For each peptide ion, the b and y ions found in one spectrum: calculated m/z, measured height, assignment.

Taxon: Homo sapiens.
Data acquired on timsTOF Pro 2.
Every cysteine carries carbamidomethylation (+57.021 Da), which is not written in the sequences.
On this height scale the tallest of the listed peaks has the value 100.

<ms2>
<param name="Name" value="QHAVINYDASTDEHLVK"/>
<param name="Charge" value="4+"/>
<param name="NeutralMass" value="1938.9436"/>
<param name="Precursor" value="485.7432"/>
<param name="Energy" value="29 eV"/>
<m_z>246.18 266.12 337.16 359.27 421.22 436.23 464.74 496.32 500.26 549.31 625.37 663.36 696.33 740.39 841.44 928.47 999.51 1114.54</m_z>
<int>49 37 68 66 65 17 86 72 93 100 44 69 67 53 50 35 29 67</int>
<ion>"y2" "b2" "b3" "y3" "y7++" "b4" "y8++" "y4" "y9++" "b5" "y5" "b6" "y12++" "y6" "y7" "y8" "y9" "y10"</ion>
</ms2>

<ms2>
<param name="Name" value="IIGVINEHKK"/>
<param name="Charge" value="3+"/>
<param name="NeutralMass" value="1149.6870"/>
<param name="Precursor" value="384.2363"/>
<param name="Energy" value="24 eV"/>
<m_z>384.72 412.27 462.77 519.31 541.31 655.35 768.44 924.53</m_z>
<int>100 52 70 85 24 64 56 62</int>
<ion>"y6++" "y3" "y8++" "y9++" "y4" "y5" "y6" "y8"</ion>
</ms2>

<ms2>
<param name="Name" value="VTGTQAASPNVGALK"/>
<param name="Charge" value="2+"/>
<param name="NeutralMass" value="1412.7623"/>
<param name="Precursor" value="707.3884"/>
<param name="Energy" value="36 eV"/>
<m_z>388.26 558.29 629.33 698.42 785.45 856.49 927.53 1026.52 1055.58</m_z>
<int>100 44 38 59 55 44 68 66 59</int>
<ion>"y4" "b6" "b7" "y7" "y8" "y9" "y10" "b11" "y11"</ion>
</ms2>

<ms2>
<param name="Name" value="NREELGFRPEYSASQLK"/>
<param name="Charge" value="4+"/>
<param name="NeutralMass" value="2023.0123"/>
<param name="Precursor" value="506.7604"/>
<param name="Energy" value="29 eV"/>
<m_z>260.20 271.15 273.67 317.18 321.66 388.26 400.19 475.29 501.76 529.24 546.32 589.81 614.81 633.36 642.32 663.35 691.86 696.34 699.34 739.85 748.40 775.37 796.42 846.41 925.46 939.46 1022.52 1228.61</m_z>
<int>12 15 8 9 3 8 15 45 10 100 38 8 73 50 14 12 98 16 5 23 11 6 10 7 6 1 4 3</int>
<ion>"y2" "b2" "y5++" "y6++" "b5++" "y3" "b3" "y4" "b8++" "b4" "y5" "y10++" "b10++" "y6" "b5" "y11++" "y12++" "b11++" "b6" "b12++" "y13++" "b13++" "y7" "b7" "y8" "b16++" "y9" "b10"</ion>
</ms2>

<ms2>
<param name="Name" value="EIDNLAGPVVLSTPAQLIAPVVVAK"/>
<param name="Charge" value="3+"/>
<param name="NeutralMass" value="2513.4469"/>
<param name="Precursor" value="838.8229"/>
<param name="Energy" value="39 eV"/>
<m_z>317.22 358.16 416.29 472.20 519.34 585.29 603.38 612.41 653.91 656.32 683.45 713.35 796.53 803.50 810.40 909.47 909.61 1008.54 1037.67 1108.71 1121.62 1205.76 1309.70 1393.84</m_z>
<int>39 93 46 40 68 100 67 35 64 44 67 57 90 66 31 36 51 75 31 22 30 32 39 23</int>
<ion>"y3" "b3" "y4" "b4" "y10++" "b5" "y12++" "y6" "y13++" "b6" "y7" "b7" "y8" "y16++" "b8" "b9" "y9" "b10" "y10" "y11" "b11" "y12" "b13" "y14"</ion>
</ms2>

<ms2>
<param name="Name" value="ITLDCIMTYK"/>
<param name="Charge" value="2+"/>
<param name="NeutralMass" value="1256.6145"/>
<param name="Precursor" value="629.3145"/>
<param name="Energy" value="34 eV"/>
<m_z>603.28 655.35 815.38 847.41 930.41 1043.49 1144.54</m_z>
<int>10 100 33 29 39 42 42</int>
<ion>"b5" "y5" "y6" "b7" "y7" "y8" "y9"</ion>
</ms2>

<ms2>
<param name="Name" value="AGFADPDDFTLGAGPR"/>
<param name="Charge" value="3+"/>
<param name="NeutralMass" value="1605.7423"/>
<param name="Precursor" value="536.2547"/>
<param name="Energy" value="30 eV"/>
<m_z>272.17 276.13 329.19 347.17 400.23 457.25 462.20 570.34 671.38 674.28 789.30 818.45 933.48 936.37 1037.42 1145.56</m_z>
<int>54 54 65 48 48 100 67 70 43 49 74 41 8 37 33 27</int>
<ion>"y2" "b3" "y3" "b4" "y4" "y5" "b5" "y6" "y7" "b7" "b8" "y8" "y9" "b9" "b10" "y11"</ion>
</ms2>

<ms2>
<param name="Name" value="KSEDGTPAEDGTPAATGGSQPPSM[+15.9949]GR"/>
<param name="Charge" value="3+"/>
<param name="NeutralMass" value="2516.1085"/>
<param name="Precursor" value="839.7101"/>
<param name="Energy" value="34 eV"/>
<m_z>545.75 563.26 581.27 594.75 618.27 660.31 665.31 714.32 715.84 788.37 821.86 866.38 875.40 929.41 977.93 989.45 1161.53 1188.50</m_z>
<int>62 66 72 66 82 98 100 20 67 58 48 68 34 55 18 32 39 20</int>
<ion>"y11++" "y5" "y12++" "b12++" "b6" "y6" "y14++" "b15++" "y15++" "y7" "b18++" "y18++" "y8" "b20++" "b21++" "y10" "y12" "b12"</ion>
</ms2>

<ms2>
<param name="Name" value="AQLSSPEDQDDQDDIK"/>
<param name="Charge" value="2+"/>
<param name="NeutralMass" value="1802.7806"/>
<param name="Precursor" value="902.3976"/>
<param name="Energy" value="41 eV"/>
<m_z>313.19 400.22 487.25 490.25 618.31 713.35 828.37 848.36 1091.45 1314.54 1317.54 1404.58 1491.61</m_z>
<int>68 100 85 68 50 63 41 71 72 54 46 41 69</int>
<ion>"b3" "b4" "b5" "y4" "y5" "b7" "b8" "y7" "y9" "b12" "y11" "y12" "y13"</ion>
</ms2>

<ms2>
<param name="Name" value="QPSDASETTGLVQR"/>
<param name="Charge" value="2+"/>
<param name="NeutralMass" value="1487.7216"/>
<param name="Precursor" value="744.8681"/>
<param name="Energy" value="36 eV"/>
<m_z>402.25 499.21 515.33 572.35 673.40 774.45 816.34 903.49 990.52 1061.56</m_z>
<int>70 49 42 51 59 100 24 15 62 38</int>
<ion>"y3" "b5" "y4" "y5" "y6" "y7" "b8" "y8" "y9" "y10"</ion>
</ms2>

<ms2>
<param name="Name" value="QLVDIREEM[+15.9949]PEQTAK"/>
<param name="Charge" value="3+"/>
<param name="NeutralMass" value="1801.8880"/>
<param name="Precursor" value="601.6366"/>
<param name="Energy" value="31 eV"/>
<m_z>319.20 341.22 427.74 565.78 569.33 617.79 673.35 674.33 678.83 731.85 781.38 837.92</m_z>
<int>70 58 91 94 41 73 29 100 77 78 72 56</int>
<ion>"y3" "b3" "b7++" "b9++" "b5" "y10++" "y6" "y11++" "b11++" "y12++" "y13++" "y14++"</ion>
</ms2>

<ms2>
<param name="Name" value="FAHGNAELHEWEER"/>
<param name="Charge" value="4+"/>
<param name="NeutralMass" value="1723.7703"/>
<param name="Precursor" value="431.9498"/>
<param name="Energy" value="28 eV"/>
<m_z>304.16 356.17 413.19 433.20 443.20 489.23 499.74 527.24 553.75 564.26 598.27 599.78 619.28 685.31 727.32 748.33 840.40 885.38 998.47</m_z>
<int>59 6 49 48 43 48 40 51 37 62 22 48 27 28 41 100 25 20 31</int>
<ion>"y2" "b3" "b4" "y3" "y6++" "b9++" "y7++" "b5" "b10++" "y8++" "b6" "y9++" "y4" "y11++" "b7" "y5" "b8" "y6" "y7"</ion>
</ms2>

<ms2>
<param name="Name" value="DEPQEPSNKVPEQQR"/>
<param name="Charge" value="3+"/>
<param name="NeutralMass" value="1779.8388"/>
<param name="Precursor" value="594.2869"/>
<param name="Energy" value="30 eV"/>
<m_z>245.08 329.17 442.75 591.81 599.23 656.34 657.33 720.37 756.40 768.89 884.49 897.36 1124.52</m_z>
<int>25 24 32 36 17 24 100 12 19 29 5 18 11</int>
<ion>"b2" "y5++" "y7++" "y10++" "b5" "y11++" "y5" "y12++" "y6" "y13++" "y7" "b8" "b10"</ion>
</ms2>

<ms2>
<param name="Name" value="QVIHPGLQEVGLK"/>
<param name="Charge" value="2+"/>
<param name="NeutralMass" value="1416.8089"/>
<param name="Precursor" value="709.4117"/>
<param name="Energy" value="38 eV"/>
<m_z>228.13 317.22 341.22 416.29 478.28 545.33 673.39 843.49 940.55 1002.54 1077.61 1101.61 1190.69</m_z>
<int>54 70 42 48 100 23 37 32 61 30 17 38 15</int>
<ion>"b2" "y3" "b3" "y4" "b4" "y5" "y6" "y8" "y9" "b9" "y10" "b10" "y11"</ion>
</ms2>